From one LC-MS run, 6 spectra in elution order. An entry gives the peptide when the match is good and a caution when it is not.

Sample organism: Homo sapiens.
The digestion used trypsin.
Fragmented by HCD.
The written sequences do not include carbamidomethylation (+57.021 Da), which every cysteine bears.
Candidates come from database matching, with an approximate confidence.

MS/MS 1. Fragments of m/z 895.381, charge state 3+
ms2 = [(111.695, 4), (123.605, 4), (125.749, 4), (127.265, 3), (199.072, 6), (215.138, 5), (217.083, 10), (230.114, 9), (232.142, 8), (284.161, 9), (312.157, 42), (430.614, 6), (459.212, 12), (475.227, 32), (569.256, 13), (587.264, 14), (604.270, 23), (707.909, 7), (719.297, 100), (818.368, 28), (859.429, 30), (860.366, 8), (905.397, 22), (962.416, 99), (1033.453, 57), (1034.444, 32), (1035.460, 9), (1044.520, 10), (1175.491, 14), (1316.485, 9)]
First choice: DTLEGAGDTSEVMDTQAGSVDEENGR at M+1
Match probability: 90%
Calculated mass: 2682.1199 Da
Organism: Homo sapiens
Peak assignments:
y2: 232.142
y4: 475.227
y5: 604.270
y6: 719.297
y7: 818.368
y8: 905.397
y9: 962.416
y10: 1033.453
b2: 217.083
b4: 459.212
b6: 587.264
b9: 860.366
b2-H2O: 199.072
b3-H2O: 312.157
b6-H2O: 569.256
int(TL): 215.138
int(TQ): 230.114

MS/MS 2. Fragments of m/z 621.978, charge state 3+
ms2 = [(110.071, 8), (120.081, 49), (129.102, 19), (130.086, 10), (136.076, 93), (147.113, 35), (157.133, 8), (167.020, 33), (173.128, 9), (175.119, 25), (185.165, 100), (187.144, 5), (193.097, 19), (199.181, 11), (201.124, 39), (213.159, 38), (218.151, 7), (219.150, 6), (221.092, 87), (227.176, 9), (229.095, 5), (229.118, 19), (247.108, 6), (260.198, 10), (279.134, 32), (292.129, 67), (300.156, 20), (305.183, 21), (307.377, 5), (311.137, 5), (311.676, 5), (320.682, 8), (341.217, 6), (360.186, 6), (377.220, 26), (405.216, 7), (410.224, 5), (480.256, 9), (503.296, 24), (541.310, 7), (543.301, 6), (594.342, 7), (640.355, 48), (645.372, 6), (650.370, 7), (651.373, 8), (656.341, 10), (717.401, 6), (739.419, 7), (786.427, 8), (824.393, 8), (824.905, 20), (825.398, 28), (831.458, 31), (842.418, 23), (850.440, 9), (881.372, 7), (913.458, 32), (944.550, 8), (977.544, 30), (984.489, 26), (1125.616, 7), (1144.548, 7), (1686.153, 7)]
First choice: YGALVNNFAAWDHVSAK at M+1
Match probability: 90%
Calculated mass: 1861.9111 Da
Organism: Homo sapiens
Peak assignments:
y1: 147.113
y2: 218.151
y3: 305.183
y5: 541.310
y6: 656.341
y7: 842.418
y8: 913.458
y9: 984.489
y16++: 850.440
b2: 221.092
b3: 292.129
b4: 405.216
y1-H2O: 129.102
y1-NH3: 130.086
y2-NH3: 201.124
y7-H2O: 824.393
y7-NH3: 825.398
a2: 193.097
a4: 377.220
int(LV-CO): 185.165
int(LV): 213.159
int(NN): 229.095
int(GALV): 341.217
Imm-H: 110.071
Imm-F: 120.081
Imm-Y: 136.076

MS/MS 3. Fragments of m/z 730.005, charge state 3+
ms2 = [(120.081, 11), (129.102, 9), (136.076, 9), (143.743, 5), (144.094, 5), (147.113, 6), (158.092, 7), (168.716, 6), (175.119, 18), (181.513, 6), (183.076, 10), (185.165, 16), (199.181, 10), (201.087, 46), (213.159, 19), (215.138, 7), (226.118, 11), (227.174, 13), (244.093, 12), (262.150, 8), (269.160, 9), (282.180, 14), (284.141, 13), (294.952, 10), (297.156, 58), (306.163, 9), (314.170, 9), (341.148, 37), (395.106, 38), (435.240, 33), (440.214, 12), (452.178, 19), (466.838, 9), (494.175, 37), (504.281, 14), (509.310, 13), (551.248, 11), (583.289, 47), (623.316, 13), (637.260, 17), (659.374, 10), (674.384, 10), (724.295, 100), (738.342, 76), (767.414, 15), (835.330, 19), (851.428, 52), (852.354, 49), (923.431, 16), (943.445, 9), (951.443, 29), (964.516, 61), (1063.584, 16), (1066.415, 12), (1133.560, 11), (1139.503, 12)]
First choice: EALPWGLEPQDVQSSDEMR at M+1
Match probability: 90%
Calculated mass: 2185.9950 Da
Organism: Homo sapiens
Peak assignments:
y1: 175.119
y2: 306.163
y5: 637.260
y6: 724.295
y7: 852.354
b2: 201.087
b3: 314.170
b7: 767.414
y1-NH3: 158.092
y7-NH3: 835.330
b2-H2O: 183.076
int(ALP): 282.180
int(PQD): 341.148
int(PQDV): 440.214
int(PWGLE): 583.289

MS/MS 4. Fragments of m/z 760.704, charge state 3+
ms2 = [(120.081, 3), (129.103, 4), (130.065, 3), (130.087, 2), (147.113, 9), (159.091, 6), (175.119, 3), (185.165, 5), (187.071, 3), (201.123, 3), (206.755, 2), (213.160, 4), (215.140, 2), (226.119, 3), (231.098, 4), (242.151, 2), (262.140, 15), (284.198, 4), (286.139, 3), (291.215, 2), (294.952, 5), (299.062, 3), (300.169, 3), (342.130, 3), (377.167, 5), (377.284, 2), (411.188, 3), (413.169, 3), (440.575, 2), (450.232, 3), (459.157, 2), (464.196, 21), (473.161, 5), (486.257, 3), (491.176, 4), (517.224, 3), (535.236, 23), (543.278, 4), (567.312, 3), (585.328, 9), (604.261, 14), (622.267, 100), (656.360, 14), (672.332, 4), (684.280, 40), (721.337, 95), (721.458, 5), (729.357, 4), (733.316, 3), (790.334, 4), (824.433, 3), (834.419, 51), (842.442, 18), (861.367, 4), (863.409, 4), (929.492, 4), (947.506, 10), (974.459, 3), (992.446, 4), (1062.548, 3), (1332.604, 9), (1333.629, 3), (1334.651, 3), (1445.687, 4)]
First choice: LGISDVAWSSDSNLLVSASDDK at M+1
Match probability: 90%
Calculated mass: 2278.0965 Da
Organism: Homo sapiens
Peak assignments:
y1: 147.113
y2: 262.140
y3: 377.167
y4: 464.196
y5: 535.236
y6: 622.267
y7: 721.337
y8: 834.419
y9: 947.506
b3: 284.198
b5: 486.257
b6: 585.328
b7: 656.360
b8: 842.442
b13: 1332.604
b14: 1445.687
y1-H2O: 129.103
y1-NH3: 130.087
y5-H2O: 517.224
y6-H2O: 604.261
y9-H2O: 929.492
y13-NH3: 1333.629
b6-H2O: 567.312
b8-H2O: 824.433
int(LV-CO): 185.165
int(IS): 201.123
int(LV): 213.160
int(DVA): 286.139
Imm-W: 159.091

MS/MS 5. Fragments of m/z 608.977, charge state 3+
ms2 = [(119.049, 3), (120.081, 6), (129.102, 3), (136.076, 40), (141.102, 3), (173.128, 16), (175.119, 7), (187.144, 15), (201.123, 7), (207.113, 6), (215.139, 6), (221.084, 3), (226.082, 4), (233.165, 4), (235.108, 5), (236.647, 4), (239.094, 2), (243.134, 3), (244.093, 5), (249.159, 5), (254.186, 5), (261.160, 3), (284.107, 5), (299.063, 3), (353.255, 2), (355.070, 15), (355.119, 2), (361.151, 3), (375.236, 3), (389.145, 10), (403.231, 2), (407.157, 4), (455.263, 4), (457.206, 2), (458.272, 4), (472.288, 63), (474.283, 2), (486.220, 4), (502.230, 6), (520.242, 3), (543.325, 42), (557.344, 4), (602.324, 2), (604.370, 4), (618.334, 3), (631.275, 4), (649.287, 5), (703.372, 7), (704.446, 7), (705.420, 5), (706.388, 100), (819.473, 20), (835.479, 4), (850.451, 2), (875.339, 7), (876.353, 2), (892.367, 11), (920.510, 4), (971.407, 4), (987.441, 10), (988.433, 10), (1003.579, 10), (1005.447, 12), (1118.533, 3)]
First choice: ENYLEENLLYAPSLR at M+1
Match probability: 90%
Calculated mass: 1822.9101 Da
Organism: Homo sapiens
Peak assignments:
y1: 175.119
y3: 375.236
y4: 472.288
y4++: 236.647
y5: 543.325
y6: 706.388
y7: 819.473
b2: 244.093
b3: 407.157
b4: 520.242
b5: 649.287
b7: 892.367
b8: 1005.447
b9: 1118.533
y4-NH3: 455.263
y8-NH3++: 458.272
b2-H2O: 226.082
b3-H2O: 389.145
b4-H2O: 502.230
b5-H2O: 631.275
b7-NH3: 875.339
b8-H2O: 987.441
b8-NH3: 988.433
int(SL-CO): 173.128
int(SL): 201.123
int(YA-CO): 207.113
int(LE-CO): 215.139
int(YA): 235.108
int(LE): 243.134
int(LEEN): 486.220
Imm-Y: 136.076

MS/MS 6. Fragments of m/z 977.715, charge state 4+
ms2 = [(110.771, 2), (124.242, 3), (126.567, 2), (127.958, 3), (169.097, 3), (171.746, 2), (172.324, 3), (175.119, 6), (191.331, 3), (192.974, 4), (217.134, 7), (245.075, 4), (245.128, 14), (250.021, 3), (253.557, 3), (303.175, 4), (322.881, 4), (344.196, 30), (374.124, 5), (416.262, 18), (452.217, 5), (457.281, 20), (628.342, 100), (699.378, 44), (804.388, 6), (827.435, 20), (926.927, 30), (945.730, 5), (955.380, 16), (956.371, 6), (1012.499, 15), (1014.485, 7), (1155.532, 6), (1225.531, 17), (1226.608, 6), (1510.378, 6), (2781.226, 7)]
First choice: VEEADGGLQINVDEEPFVLPPAGEMEQDAQAPDLQR at M+1
Match probability: 60%
Peak assignments:
y1: 175.119
y2: 303.175
y3: 416.262
y5: 628.342
y6: 699.378
y7: 827.435
y17++: 926.927
b10: 1012.499
int(PA): 169.097
int(PF-CO): 217.134
int(DE): 245.075
int(PF): 245.128
int(PFV): 344.196
int(PPAGE): 452.217
int(PFVL): 457.281